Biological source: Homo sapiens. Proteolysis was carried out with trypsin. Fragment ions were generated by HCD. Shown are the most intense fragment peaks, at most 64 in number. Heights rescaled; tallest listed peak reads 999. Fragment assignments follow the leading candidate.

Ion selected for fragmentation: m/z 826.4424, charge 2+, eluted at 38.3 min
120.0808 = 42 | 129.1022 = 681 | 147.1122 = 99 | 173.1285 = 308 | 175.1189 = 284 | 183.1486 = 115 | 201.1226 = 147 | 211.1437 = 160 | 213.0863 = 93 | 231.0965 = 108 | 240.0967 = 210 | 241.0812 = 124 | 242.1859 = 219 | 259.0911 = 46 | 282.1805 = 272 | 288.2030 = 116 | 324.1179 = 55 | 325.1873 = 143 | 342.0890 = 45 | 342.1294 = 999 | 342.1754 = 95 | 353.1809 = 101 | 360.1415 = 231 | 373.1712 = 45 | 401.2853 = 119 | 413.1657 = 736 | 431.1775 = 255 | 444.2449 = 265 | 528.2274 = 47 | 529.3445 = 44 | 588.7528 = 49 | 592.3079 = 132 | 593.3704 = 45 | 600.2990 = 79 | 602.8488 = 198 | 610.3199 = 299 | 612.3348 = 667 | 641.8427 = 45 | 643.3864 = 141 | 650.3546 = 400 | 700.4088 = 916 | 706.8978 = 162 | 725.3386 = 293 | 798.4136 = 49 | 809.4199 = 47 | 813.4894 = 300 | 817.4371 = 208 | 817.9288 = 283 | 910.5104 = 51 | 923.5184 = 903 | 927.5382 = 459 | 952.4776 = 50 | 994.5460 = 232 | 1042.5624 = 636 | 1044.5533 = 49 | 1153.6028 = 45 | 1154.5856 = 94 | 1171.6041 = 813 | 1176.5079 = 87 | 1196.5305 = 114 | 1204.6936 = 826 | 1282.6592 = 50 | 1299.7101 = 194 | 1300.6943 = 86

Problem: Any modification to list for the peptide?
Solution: Yes, specifically cyclisation to pyroglutamate on the N-terminus.

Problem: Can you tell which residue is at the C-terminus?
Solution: It is arginine (R).

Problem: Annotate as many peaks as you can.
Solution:
700.4088: y6
1171.6041: y10
1042.5624: y9
927.5382: y8
650.3546: y11++
813.4894: y7
610.3199: b5
725.3386: b6
175.1189: y1
817.9288: p-NH3++
242.1859: int(IK)
240.0967: b2
817.4371: p-H2O++
1299.7101: y11
706.8978: y12++
325.1873: a3
643.3864: y5
592.3079: b5-H2O
401.2853: y3
288.2030: y2
353.1809: b3
1154.5856: y10-NH3
910.5104: y8-NH3
952.4776: b8
1282.6592: y11-NH3
373.1712: int(KED)
641.8427: y11-NH3++
1153.6028: y10-H2O
529.3445: y4

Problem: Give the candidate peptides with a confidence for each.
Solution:
1. (-17.03)-QQIKEDNIGNQLLR, 0.99